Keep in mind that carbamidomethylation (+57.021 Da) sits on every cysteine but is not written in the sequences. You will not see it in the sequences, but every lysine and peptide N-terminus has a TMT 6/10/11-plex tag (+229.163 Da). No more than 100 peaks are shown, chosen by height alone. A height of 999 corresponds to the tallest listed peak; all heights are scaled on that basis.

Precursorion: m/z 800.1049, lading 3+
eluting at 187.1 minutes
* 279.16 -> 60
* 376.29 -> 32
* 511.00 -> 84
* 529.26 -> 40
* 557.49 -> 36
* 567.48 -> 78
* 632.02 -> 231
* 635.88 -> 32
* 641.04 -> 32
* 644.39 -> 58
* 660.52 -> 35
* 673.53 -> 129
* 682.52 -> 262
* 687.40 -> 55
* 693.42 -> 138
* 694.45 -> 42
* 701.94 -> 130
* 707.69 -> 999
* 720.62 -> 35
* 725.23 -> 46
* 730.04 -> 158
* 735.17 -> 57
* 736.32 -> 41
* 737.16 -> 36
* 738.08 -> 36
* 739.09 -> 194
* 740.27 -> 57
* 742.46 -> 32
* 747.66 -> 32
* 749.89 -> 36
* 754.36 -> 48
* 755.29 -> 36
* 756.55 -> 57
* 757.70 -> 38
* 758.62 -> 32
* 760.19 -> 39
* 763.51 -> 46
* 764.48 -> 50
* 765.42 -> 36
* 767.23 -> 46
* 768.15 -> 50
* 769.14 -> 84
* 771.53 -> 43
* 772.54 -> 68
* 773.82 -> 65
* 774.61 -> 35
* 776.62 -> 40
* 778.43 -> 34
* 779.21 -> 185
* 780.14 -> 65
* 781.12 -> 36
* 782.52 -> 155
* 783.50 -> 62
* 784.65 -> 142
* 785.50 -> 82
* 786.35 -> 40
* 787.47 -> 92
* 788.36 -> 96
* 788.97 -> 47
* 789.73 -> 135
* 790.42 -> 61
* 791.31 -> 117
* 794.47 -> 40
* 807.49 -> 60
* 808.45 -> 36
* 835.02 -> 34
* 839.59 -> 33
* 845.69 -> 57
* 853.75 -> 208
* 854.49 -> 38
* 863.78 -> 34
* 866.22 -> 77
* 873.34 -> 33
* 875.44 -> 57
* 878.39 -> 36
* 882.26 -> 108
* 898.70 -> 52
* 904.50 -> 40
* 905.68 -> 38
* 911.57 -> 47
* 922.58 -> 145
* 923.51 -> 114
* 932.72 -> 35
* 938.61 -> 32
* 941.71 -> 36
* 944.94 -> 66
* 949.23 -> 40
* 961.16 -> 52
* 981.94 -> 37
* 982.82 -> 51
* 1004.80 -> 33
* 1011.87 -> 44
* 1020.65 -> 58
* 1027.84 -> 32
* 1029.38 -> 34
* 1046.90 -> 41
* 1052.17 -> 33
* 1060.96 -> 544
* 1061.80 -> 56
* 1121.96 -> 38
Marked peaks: 279.16: y2, 693.42: y4, 807.49: y5, 922.58: y6, 1020.65: b7, 511.00: b7++, 632.02: b9++, 682.52: b10++, 739.09: b11++, 853.75: b13++, 882.26: b14++, 1060.96: b15++, 707.69: b15+++, 673.53: b10-H2O++, 730.04: b11-H2O++, 787.47: b12-H2O++, 694.45: y4 iso1, 808.45: y5 iso1
Hits:
- DRTYLAALETLDNGKPY (confidence 0.99)
Chemical formula: C102[13C]8H174N24[15N]2O33
Calculated monoisotopic mass: 2397.2946 Da
Share of listed intensity explained: 45%
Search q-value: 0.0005
Protein: Aldehyde dehydrogenase, mitochondrial (Aldh2, P11884)
Taxon: Rattus norvegicus
Peptide ends: one end was not made by the enzyme

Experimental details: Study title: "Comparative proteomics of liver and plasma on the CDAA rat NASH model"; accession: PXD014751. Origin (species): Rattus norvegicus. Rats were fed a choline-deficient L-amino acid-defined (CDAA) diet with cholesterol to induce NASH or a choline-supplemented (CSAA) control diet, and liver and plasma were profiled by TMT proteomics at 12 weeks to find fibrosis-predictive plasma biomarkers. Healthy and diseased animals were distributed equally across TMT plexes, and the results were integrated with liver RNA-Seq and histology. Experimental condition: strain: Han Wistar (RjHan:WI); time: 12 weeks on diet; diet: CDAA and CSAA animals mixed in one TMT plex. Digest: trypsin. Instrument: Orbitrap Fusion Lumos (fragmentation by CID). Fragment masses are of low resolution, good to about 0.5 m/z.